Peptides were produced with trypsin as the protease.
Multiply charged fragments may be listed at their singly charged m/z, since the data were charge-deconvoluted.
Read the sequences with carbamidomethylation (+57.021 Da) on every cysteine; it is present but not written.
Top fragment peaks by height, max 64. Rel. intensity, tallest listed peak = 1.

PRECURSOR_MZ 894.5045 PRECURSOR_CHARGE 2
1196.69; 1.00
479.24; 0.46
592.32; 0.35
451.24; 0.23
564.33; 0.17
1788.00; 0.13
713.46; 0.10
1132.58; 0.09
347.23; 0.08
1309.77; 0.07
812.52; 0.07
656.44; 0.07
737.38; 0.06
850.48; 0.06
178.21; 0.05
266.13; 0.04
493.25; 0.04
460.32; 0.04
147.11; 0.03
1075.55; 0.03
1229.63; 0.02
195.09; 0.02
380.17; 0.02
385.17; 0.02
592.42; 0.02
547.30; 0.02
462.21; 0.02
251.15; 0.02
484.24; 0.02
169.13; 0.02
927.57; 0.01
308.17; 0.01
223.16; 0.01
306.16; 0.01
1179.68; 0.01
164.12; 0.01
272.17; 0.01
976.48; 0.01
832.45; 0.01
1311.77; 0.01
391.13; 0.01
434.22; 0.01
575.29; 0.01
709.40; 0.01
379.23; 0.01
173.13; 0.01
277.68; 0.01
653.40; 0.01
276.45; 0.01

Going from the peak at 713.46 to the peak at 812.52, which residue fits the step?
The gap comes to 99.06. The residue that fits is valine (V), residue mass 99.07.

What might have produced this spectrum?
1) VNAGHIPATDVGPVISIK (confident)

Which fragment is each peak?
147.11: y1, 347.23: y3, 460.32: y4, 656.44: y6, 713.46: y7, 812.52: y8, 1196.69: y12, 1309.77: y13, 479.24: b5, 592.32: b6, 976.48: b10, 1075.55: b11, 1132.58: b12, 1229.63: b13, 462.21: b5-NH3, 575.29: b6-NH3, 451.24: a5, 564.33: a6, 1788.00: p, 195.09: internal GH, 223.16: internal HI-CO, 251.15: internal HI, 266.13: internal AGH, 308.17: internal GHI, 380.17: internal NAGH, 385.17: internal PATD, 484.24: internal PATDV

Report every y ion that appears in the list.
y1, y3, y4, y6, y7, y8, y12 and y13.